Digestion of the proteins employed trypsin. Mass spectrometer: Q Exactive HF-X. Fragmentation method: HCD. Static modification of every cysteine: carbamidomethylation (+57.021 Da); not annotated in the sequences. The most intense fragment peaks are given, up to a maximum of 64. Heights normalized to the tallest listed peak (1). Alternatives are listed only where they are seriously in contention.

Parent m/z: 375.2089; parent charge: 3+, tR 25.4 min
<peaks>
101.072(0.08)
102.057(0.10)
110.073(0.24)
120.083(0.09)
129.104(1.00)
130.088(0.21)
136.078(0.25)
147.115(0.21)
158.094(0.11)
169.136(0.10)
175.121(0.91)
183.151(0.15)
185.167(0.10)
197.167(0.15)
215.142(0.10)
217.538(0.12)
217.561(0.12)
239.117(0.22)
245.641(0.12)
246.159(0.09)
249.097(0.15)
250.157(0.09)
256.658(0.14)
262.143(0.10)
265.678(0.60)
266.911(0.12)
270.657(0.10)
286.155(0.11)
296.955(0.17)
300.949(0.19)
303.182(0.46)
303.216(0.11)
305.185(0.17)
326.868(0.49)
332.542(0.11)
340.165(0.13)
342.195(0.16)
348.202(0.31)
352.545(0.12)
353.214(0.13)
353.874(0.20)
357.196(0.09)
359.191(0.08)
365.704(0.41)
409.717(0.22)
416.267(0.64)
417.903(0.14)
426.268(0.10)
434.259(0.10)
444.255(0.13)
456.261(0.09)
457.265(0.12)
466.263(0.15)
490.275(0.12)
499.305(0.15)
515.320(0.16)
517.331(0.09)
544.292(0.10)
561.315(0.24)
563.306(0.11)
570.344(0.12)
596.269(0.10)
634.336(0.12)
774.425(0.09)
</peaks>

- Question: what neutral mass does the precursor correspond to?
  Using (m/z − 1.00728) × 3, the mass is 1122.605 Da.

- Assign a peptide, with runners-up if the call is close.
  KITM[Oxidation]AM[Oxidation]IQR
How sure: 99%
Could also be: -

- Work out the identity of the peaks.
  101.07: immonium Q | 158.09: y1-NH3 | 175.12: y1 | 245.64: b4^2 | 286.16: y2-NH3 | 303.18: y2 | 353.87: precursor-CH4SO^3 | 416.27: y3 | 490.28: b4 | 499.31: y4-CH4SO | 544.29: b5-NH3 | 561.32: b5 | 563.31: y4 | 570.34: y5-CH4SO | 634.34: y5